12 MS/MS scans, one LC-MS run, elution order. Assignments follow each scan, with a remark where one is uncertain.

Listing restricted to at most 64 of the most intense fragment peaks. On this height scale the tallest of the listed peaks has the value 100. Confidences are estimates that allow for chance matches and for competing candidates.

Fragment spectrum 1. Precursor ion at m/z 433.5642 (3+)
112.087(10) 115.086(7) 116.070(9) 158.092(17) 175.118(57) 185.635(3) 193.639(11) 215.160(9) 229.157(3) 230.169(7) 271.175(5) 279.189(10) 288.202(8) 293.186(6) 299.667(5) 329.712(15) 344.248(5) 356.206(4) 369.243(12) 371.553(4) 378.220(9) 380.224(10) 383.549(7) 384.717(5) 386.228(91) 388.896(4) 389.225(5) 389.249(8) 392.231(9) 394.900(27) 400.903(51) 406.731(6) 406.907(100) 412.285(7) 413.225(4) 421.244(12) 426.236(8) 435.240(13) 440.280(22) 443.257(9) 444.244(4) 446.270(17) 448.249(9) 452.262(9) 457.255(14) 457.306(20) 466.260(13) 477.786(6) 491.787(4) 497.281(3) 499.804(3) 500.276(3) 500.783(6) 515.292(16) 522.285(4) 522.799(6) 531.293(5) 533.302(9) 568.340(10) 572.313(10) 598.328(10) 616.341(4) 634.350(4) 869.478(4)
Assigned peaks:
- y1, 175.118
- p-H3PO4+++, 400.903
- b2-NH3, 440.280
- b2, 457.306
- y4, 446.270
- y1-NH3, 158.092
- y5-H2O, 515.292
- b7-H3PO4++, 457.255
- b1++, 193.639
- b3-NH3, 568.340
- immonium R-NH3, 112.087
- y5, 533.302
- b5-H3PO4++, 378.220
- y2, 288.202
- y3, 389.249
- whole tag, 230.169
- b3++, 293.186
- b6-H3PO4++, 406.731
- y2-NH3, 271.175
- y6-H3PO4, 616.341
- b2++, 229.157
First choice: (tmt)-RAQT(ph)SGTLR
Conf.: low, 55%
Runners-up: (tmt)-RAQTS(ph)GTLR - low, 40%
Localization is not certain.

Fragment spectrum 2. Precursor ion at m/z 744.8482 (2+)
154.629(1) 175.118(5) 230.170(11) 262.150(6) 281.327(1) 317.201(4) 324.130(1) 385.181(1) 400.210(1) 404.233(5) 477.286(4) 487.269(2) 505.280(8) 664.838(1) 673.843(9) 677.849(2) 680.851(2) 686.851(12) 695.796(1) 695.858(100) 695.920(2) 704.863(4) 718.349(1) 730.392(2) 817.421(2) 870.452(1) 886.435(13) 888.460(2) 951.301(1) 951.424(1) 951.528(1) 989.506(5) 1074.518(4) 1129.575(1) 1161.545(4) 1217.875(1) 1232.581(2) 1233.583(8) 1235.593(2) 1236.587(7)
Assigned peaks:
- p-H3PO4++, 695.858
- y10-H3PO4, 886.435
- whole tag, 230.170
- b3, 505.280
- y2, 262.150
- y1, 175.118
- b2, 404.233
- b9, 989.506
- y12-H3PO4, 1074.518
- a3, 477.286
- b1, 317.201
- b8, 888.460
- b7, 817.421
- b6, 730.392
- b3-H2O, 487.269
- y8-H3PO4, 718.349
- b8-H2O, 870.452
First choice: (tmt)-SSTPAGSATAS(ph)SR
Conf.: high, 95%

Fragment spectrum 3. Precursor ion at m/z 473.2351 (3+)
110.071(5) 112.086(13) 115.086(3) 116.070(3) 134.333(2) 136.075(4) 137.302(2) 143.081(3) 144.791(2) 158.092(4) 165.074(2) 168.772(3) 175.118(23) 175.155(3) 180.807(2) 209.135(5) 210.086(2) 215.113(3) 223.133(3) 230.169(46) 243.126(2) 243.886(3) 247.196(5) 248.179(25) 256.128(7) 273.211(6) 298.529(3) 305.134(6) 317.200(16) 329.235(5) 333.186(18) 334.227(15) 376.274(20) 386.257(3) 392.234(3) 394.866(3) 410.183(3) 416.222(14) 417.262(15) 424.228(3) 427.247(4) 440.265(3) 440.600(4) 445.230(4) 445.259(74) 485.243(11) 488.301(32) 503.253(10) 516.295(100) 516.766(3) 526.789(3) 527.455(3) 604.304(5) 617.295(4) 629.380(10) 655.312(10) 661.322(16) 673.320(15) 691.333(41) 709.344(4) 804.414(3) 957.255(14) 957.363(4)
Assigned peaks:
- b3, 516.295
- b2, 445.259
- whole tag, 230.169
- y7-H3PO4, 691.333
- a3, 488.301
- y1, 175.118
- y3, 333.186
- b1, 317.200
- a2, 417.262
- y4-H3PO4, 416.222
- immonium R-NH3, 112.086
- y5-H3PO4, 503.253
- b4, 629.380
- y6-H3PO4, 604.304
- b2-H2O, 427.247
- y1-NH3, 158.092
- p++, 709.344
- y8-H3PO4, 804.414
First choice: (tmt)-SQAISTST(ph)GTR
Conf.: high, 85%
Runners-up: (tmt)-SQAISTS(ph)TGTR - very low, 5%
Localization is not certain.

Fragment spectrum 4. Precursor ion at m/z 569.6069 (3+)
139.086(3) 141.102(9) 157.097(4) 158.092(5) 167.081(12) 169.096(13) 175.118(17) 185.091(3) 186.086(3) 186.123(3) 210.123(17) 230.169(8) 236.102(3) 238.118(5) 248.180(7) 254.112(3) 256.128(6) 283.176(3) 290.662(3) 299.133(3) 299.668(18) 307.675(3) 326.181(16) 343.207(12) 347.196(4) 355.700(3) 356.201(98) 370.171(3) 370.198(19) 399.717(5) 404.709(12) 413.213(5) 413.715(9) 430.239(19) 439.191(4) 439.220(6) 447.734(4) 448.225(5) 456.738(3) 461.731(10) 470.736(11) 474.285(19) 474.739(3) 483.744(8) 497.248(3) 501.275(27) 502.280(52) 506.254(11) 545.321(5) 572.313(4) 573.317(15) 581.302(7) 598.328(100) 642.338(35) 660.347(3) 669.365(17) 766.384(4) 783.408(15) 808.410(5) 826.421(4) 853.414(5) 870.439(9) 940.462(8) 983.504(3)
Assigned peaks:
- y6, 598.328
- b4, 502.280
- b6-H3PO4, 642.338
- y5, 501.275
- a4, 474.285
- y4, 430.239
- y6++, 299.668
- y7, 669.365
- y1, 175.118
- y3-NH3, 326.181
- y8, 783.408
- b5, 573.317
- int AP, 169.096
- y3, 343.207
- int PS-H2O, 167.081
- int AP-CO, 141.102
- y9, 870.439
- whole tag, 230.169
- b9-H3PO4, 940.462
- y6-NH3, 581.302
- int PAS, 256.128
- int PAS-H2O, 238.118
- a5, 545.321
- y1-NH3, 158.092
- y9-NH3, 853.414
- y4-NH3, 413.213
- b8-H3PO4, 826.421
- int PS-CO, 157.097
- y8-NH3, 766.384
- int NA, 186.086
- int PS, 185.091
- int PSNA, 370.171
- y6-H2O++, 290.662
- int PSN, 299.133
First choice: (tmt)-GSGAAS(ph)PSNAPASPAR
Conf.: very high, 98%

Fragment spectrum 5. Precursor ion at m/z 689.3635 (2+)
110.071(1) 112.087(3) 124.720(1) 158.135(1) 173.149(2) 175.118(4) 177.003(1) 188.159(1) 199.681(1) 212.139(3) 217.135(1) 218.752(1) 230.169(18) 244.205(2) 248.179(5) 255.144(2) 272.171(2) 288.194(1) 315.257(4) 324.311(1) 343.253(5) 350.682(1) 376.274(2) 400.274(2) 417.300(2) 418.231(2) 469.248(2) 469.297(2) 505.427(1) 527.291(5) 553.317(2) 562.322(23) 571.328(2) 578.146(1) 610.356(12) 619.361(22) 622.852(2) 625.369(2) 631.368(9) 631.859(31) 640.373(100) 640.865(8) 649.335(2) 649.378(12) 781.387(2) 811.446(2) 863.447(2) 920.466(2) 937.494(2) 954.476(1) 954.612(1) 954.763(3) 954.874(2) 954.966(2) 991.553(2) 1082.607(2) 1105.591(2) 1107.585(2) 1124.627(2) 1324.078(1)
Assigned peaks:
- p-H3PO4++, 640.373
- whole tag, 230.169
- y5, 527.291
- b1, 343.253
- y1, 175.118
- a1, 315.257
- immonium R-NH3, 112.087
- b2, 400.274
- b10-H3PO4++, 553.317
- y2, 272.171
- b3-H3PO4, 469.297
- y2-NH3, 255.144
- y10-H3PO4++, 469.248
- y8, 811.446
- y10-H3PO4, 937.494
First choice: (tmt)-IGS(ph)AGRPASPR
Conf.: very high, 99%

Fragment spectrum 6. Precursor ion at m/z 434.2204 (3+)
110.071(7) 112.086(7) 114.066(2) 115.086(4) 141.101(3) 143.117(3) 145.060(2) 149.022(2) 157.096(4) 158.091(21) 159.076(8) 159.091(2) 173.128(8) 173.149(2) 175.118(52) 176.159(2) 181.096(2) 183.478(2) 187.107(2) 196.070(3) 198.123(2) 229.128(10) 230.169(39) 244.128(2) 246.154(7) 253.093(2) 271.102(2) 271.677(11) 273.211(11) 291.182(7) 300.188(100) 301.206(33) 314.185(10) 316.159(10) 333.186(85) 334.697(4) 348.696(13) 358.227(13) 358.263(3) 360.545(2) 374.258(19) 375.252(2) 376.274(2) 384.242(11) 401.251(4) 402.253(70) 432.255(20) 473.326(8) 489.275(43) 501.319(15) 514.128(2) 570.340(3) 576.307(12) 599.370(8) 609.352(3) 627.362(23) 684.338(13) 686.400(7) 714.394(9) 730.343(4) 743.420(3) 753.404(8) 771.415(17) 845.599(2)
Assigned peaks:
- y3, 333.186
- b2, 402.253
- y1, 175.118
- y5, 489.275
- whole tag, 230.169
- b1, 301.206
- b5-H3PO4, 627.362
- y1-NH3, 158.091
- y4, 432.255
- a2, 374.258
- b7-H3PO4, 771.415
- b3, 501.319
- y6, 576.307
- a1, 273.211
- b2-H2O, 384.242
- y3-NH3, 316.159
- y2-NH3, 229.128
- b6-H3PO4, 714.394
- int SA, 159.076
- a3, 473.326
- y2, 246.154
- immonium R-NH3, 112.086
- int GV, 157.096
- b4-H3PO4, 570.340
- int SGV, 244.128
- int GS, 145.060
- int VS, 187.107
First choice: (tmt)-ATVS(ph)GSGVSAR
Conf.: very high, 99%

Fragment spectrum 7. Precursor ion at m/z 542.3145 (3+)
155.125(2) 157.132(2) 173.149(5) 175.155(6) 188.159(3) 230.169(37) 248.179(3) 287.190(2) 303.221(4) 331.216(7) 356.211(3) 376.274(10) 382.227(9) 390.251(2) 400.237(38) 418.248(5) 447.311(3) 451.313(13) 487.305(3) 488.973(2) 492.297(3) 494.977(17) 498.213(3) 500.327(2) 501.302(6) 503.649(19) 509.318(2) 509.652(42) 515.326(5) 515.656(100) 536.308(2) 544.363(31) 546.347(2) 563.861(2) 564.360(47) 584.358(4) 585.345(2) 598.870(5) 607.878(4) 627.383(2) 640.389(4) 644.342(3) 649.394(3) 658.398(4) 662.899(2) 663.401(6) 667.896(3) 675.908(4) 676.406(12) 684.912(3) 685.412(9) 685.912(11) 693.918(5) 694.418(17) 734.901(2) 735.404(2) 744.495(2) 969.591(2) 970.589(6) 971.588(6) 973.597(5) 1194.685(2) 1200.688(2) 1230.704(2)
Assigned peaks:
- y6++, 564.360
- p-H3PO4+++, 509.652
- b2-H3PO4, 400.237
- whole tag, 230.169
- y3, 544.363
- y4++, 451.313
- y1, 376.274
- b1, 331.216
- y7-H3PO4++, 598.870
- int PEK(tmt), 584.358
- a1, 303.221
- b2, 498.213
- b5-H3PO4++, 492.297
- y2, 447.311
- p-H2O+++, 536.308
First choice: (tmt)-TS(ph)PEK(tmt)PAK(tmt)
Conf.: very high, 99%

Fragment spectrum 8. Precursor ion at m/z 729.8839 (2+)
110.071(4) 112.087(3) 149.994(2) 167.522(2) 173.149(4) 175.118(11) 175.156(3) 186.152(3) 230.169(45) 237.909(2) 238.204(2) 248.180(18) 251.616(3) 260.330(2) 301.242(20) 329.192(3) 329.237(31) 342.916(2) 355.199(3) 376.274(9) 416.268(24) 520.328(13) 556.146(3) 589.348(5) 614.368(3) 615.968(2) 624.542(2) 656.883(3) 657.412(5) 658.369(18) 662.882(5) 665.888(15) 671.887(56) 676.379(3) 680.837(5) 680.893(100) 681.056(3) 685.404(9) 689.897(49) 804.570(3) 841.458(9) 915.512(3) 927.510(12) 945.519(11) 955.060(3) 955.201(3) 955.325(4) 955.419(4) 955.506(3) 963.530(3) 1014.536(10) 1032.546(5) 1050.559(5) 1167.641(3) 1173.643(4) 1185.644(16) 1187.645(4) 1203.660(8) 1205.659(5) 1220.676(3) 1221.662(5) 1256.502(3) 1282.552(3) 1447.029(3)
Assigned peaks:
- p-H3PO4++, 680.893
- whole tag, 230.169
- b1, 329.237
- b2, 416.268
- a1, 301.242
- y3, 520.328
- y8-H3PO4, 945.519
- b5, 685.404
- b7-H3PO4, 841.458
- y1, 376.274
- y4-H3PO4, 589.348
- y9-H3PO4, 1032.546
- a5, 657.412
- y5-H3PO4, 676.379
- b4, 614.368
First choice: (tmt)-VSPTASS(ph)GSK(tmt)
Conf.: high, 90%
Runners-up: (tmt)-VSPTAS(ph)SGSK(tmt) - very low, 10%
Localization is not certain.

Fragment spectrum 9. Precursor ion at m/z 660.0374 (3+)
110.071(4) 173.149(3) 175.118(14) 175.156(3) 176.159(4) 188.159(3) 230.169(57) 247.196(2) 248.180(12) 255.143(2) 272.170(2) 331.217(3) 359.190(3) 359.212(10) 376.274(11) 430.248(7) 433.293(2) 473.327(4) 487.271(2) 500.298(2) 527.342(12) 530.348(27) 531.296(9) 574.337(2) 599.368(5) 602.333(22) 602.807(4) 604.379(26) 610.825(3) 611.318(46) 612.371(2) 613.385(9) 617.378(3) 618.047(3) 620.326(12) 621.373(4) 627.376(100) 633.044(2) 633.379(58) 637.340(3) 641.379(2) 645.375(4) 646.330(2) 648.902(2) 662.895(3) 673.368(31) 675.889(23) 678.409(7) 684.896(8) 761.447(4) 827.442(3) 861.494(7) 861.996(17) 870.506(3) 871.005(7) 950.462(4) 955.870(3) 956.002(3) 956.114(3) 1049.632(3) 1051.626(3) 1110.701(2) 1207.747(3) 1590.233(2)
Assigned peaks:
- p-H3PO4+++, 627.376
- whole tag, 230.169
- b5, 673.368
- y3, 530.348
- y8-H3PO4++, 604.379
- b10-H3PO4++, 675.889
- b4, 602.333
- y6-H3PO4++, 527.342
- y1, 376.274
- b1, 359.212
- b3, 531.296
- b2, 430.248
- y4-H3PO4, 599.368
- a5, 645.375
- a1, 331.217
- b7, 827.442
- y8-H3PO4, 1207.747
- y2, 433.293
- a4, 574.337
- y7-H3PO4, 1110.701
- b9++, 641.379
First choice: (tmt)-EATAAPGPK(tmt)S(ph)PGK(tmt)
Conf.: very high, 99%

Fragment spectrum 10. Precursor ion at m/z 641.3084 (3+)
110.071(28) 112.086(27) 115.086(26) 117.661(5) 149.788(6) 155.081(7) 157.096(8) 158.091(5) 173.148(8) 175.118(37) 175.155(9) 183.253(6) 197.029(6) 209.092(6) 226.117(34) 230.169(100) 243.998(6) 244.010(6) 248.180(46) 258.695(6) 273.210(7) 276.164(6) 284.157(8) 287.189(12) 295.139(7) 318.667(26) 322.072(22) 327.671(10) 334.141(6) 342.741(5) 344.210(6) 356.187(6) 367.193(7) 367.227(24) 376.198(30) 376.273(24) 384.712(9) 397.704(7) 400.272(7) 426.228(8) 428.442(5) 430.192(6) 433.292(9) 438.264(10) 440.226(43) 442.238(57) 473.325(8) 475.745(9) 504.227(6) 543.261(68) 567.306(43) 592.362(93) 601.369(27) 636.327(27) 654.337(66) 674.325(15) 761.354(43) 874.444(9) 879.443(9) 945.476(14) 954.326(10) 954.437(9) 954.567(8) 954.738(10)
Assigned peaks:
- whole tag, 230.169
- b4, 654.337
- y4-H3PO4, 442.238
- y7-H3PO4, 761.354
- b3, 567.306
- b6++, 440.226
- y1, 175.118
- int PQ, 226.117
- b5++, 376.198
- immonium H, 110.071
- b4-H2O, 636.327
- immonium R-NH3, 112.086
- b4-H2O++, 318.667
- b1, 367.227
- y6-H3PO4, 674.325
- y9-H3PO4, 945.476
- b4++, 327.671
- b2, 438.264
- y8-H3PO4, 874.444
- b6, 879.443
- b7++, 475.745
- b3++, 284.157
- b5-H2O++, 367.193
- y2, 276.164
- y1-NH3, 158.091
First choice: (tmt)-HAESPQALSTMPS(ph)TR
Conf.: high, 85%
Runners-up: (tmt)-HAESPQALSTMPST(ph)R - very low, 10%
Localization is not certain.

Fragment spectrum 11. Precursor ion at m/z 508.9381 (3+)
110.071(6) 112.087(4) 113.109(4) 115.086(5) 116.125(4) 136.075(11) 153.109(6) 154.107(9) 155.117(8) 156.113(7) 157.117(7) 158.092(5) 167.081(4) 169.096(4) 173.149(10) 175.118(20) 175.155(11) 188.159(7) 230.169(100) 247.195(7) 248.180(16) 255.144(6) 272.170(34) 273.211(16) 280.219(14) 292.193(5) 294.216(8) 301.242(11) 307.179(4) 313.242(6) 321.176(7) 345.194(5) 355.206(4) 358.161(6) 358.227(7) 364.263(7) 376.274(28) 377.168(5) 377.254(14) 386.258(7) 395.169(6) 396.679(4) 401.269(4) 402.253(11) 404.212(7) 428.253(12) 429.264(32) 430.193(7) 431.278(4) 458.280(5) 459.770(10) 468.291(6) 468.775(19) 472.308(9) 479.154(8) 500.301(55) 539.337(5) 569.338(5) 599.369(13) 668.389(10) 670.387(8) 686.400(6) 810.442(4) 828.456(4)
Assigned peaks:
- whole tag, 230.169
- b4, 500.301
- y2, 272.170
- b3, 429.264
- y1, 175.118
- b5, 599.369
- b6-H2O, 668.389
- a4, 472.308
- y6-H3PO4, 670.387
- b2, 358.227
- y4-H3PO4, 468.291
- y2-NH3, 255.144
- b6, 686.400
- y5-H3PO4, 569.338
- y1-NH3, 158.092
- a3, 401.269
- y3-H3PO4, 355.206
- y8-H3PO4, 828.456
- immonium R-NH3, 112.087
First choice: (tmt)-GAAAVSATTIT(ph)PR
Conf.: very high, 98%

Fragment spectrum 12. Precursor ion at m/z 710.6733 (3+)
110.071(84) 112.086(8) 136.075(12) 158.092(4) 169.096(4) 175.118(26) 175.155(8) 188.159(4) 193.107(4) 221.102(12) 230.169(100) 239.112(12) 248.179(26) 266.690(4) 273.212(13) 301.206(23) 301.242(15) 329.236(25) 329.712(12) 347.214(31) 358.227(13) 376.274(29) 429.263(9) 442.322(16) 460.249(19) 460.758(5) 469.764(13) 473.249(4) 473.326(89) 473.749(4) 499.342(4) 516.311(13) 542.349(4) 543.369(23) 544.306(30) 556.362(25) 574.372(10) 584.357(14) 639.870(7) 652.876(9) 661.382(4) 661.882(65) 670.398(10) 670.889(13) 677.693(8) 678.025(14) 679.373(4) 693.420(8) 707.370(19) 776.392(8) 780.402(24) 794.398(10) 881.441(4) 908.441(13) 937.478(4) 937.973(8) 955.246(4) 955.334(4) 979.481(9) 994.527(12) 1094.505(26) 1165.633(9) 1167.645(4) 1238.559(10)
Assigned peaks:
- whole tag, 230.169
- y2, 473.326
- immonium H, 110.071
- y4-H3PO4++, 347.214
- b3, 544.306
- y1, 376.274
- b8, 1094.505
- y3-H3PO4, 556.362
- b1, 301.206
- b4, 707.370
- a1, 273.212
- a3, 516.311
- b2, 358.227
- y7-H3PO4++, 469.764
- b6, 908.441
- immonium Y, 136.075
- int TH-H2O, 221.102
- int TH, 239.112
- b5, 794.398
- b10, 1238.559
- b7, 979.481
- y4-H3PO4, 693.420
- b5-H2O, 776.392
- a4, 679.373
First choice: (tmt)-AGWYSNADSGTHT(ph)PK(tmt)
Conf.: high, 95%

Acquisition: Sample species: Chlamydomonas reinhardtii. The study asks how the kinase CDKL5 (LF5) is activated by LF2 and how its loss changes cilia in Chlamydomonas. Purified flagella from wild type and lf5 mutant cells, along with CDKL5 mutant and rescued strains, were compared by TMT-labelled proteomics and phosphoproteomics. Each run holds a TMT mix of several strains. Recorded for this sample: method: TMT 6-plex, Q Exactive Plus. The enzyme used for digestion was trypsin. Fragmentation technique: HCD.